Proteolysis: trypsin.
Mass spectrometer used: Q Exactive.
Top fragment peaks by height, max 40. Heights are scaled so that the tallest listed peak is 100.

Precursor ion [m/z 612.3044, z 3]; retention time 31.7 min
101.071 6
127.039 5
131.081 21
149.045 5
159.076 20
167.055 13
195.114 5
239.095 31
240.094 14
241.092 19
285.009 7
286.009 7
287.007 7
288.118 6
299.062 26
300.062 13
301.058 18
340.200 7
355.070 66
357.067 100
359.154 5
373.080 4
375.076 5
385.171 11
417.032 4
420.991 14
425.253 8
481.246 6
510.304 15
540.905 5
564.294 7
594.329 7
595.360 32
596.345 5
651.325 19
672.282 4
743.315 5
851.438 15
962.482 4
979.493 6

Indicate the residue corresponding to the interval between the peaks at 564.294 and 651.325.
Observed difference: 87.031. Matching residue: serine (S). Residue mass: 87.032.

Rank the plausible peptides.
SAEAPDTAIQSLSTQSTK
Estimated probability: 99%
Alternatives: none

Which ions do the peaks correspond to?
101.071 immonium Q, 131.081 a_2, 159.076 b_2, 288.118 b_3, 359.154 b_4, 385.171 int. APDT, 481.246 y_9-H2O^2, 564.294 y_5, 651.325 y_6, 672.282 b_7, 743.315 b_8, 851.438 y_8, 962.482 y_9-NH3, 979.493 y_9

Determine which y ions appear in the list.
y5, y6, y8 and y9.

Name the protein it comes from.
Uncharacterized protein (AFUA_1G07500, Q4WJ24, Aspergillus fumigatus), residues 56 to 73.

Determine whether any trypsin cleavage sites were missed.
No missed cleavages.

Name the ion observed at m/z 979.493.
m/z 979.493, ion y_9, the last 9 residues (QSLSTQSTK), charge 1+.